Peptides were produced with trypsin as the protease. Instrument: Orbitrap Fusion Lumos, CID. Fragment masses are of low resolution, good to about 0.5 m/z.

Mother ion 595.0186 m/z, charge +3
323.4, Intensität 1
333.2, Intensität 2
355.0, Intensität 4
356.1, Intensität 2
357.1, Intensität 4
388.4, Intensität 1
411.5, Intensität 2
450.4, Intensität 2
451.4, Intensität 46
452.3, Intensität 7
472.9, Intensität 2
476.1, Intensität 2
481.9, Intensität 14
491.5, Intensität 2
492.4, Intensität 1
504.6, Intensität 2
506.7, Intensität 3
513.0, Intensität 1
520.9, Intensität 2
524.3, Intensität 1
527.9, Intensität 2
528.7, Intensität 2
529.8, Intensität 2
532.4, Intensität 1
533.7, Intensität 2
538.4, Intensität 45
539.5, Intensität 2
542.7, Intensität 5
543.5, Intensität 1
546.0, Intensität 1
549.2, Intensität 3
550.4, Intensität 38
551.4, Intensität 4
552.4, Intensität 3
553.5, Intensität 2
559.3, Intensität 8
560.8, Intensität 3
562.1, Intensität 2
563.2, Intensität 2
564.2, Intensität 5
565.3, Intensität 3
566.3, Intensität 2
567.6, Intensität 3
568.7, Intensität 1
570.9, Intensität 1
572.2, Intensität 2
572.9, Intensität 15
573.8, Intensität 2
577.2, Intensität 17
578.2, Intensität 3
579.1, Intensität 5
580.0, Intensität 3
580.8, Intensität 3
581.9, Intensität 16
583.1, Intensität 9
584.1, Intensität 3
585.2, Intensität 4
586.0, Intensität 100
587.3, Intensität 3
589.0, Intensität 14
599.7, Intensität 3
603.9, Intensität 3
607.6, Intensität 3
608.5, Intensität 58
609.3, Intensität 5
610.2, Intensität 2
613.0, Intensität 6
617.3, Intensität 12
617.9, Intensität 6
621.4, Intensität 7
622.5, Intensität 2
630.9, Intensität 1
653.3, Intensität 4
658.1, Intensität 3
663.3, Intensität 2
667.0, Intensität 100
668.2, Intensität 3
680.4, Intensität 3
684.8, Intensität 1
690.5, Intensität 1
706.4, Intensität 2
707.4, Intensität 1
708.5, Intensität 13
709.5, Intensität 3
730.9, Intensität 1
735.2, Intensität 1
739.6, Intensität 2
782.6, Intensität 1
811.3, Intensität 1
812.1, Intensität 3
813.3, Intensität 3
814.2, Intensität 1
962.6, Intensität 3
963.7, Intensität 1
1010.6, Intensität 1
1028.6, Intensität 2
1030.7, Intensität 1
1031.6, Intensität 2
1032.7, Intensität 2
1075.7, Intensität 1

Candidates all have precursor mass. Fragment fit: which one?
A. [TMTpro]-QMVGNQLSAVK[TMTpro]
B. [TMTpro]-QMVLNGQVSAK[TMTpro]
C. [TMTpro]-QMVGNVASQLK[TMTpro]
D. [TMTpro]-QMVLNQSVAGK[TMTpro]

The peptide is [TMTpro]-QMVGNQLSAVK[TMTpro] (A).

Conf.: 99%
Peak assignments: 451.4 (y1+) | 550.4 (y2+) | 621.4 (y3+) | 708.5 (y4+) | 411.5 (y5++) | 560.8 (y8++) | 962.6 (b6+) | 481.9 (b6++) | 538.4 (b7++) | 581.9 (b8++) | 617.3 (b9++) | 667.0 (b10++) | 572.9 (b8-H2O++) | 608.5 (b9-H2O++) | 589.0 (prec-H2O+++) | 452.3 (y1+ isotope) | 551.4 (y2+ isotope) | 622.5 (y3+ isotope) | 709.5 (y4+ isotope) | 963.7 (b6+ isotope)